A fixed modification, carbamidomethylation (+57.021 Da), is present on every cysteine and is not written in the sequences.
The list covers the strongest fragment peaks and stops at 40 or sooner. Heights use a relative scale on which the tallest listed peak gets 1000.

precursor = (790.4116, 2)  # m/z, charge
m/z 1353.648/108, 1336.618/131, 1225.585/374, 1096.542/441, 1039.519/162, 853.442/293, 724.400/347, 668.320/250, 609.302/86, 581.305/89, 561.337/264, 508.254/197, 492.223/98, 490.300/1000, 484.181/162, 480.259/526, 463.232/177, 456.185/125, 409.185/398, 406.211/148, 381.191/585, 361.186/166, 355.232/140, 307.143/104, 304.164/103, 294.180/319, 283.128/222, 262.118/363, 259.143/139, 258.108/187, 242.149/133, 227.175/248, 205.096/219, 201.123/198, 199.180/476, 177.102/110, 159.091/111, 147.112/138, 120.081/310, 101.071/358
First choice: LLQEGWEYAPVFK, secure, 99%
Formula: C77H110N16O20 | Calculated monoisotopic mass: 1578.8082 Da | Matched intensity: 58% | Bonds covered: 10 of 12 | Protein match: Myoferlin-like isoform X1 (LOC116291256, A0A6P8HCV5)
Fragment annotation: Imm-Q = 101.071 | Imm-F = 120.081 | y(1) = 147.112 | Imm-W = 159.091 | a(2) = 199.180 | b(2) = 227.175 | int LQ = 242.149 | int QE = 258.108 | y(2) = 294.180 | b(3) = 355.232 | y(4) = 490.300 | y(5) = 561.337 | y(11)-H2O++ = 668.320 | y(6) = 724.400 | y(7) = 853.442 | y(8) = 1039.519 | y(9) = 1096.542 | y(10) = 1225.585 | y(11)-NH3 = 1336.618 | y(11) = 1353.648

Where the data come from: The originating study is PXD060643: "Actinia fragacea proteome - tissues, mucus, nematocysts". Sample from Actinia fragacea. Recorded for this sample: material: nematocysts; extract: SDT buffer protein extract, trypsin digest. Digestion enzyme: trypsin. Note that the instrument was Q Exactive HF.